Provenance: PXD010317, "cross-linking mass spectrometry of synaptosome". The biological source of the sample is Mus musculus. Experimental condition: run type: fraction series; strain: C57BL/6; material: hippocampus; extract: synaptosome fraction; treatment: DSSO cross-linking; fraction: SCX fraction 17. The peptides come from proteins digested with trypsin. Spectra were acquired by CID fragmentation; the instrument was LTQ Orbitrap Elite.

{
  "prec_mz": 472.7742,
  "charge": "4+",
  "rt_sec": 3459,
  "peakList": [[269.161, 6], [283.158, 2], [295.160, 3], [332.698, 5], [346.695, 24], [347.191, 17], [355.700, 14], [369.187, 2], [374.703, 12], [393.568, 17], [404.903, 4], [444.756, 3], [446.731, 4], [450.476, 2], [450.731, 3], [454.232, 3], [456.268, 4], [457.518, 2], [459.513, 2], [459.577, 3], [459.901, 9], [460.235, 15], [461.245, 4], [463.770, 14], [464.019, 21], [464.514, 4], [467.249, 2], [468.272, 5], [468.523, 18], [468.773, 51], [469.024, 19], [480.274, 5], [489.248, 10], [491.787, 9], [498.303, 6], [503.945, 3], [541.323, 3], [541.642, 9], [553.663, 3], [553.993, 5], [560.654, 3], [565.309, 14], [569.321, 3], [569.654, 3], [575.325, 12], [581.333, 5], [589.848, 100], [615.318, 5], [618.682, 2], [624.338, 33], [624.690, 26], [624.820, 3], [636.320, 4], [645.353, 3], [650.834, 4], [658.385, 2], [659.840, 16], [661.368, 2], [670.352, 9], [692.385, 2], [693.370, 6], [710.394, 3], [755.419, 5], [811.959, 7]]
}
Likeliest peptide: QTRPVQPVAPRPEALTK
Probability: 90%
Elemental formula: C83H142N26O24 | Intensity explained: 44% | Backbone bonds with an ion: 6 of 16 | Protein match: Guanine nucleotide exchange factor DBS (Mcf2l, Q64096) | Neutral mass: 1887.068 Da | Residues the ladder does not order: Q1-T2, R3-Q6, P10-T16
Matched peaks:
589.848,y11++
346.695,b6-H2O++
468.523,precursor-NH3++++
347.191,b6-NH3++
393.568,y11+++
355.700,b6++
565.309,b5-NH3
491.787,y9++
811.959,b15-H2O++
693.370,b6-NH3
581.333,b16+++
755.419,b14-H2O++
468.272,precursor-H2O++++
553.993,y15+++ iso1
480.274,b9-H2O++
456.268,y8++
444.756,b8-H2O++
553.663,y15+++
541.323,y10++
710.394,b6
692.385,b6-H2O
369.187,b3-NH3
283.158,b5-NH3++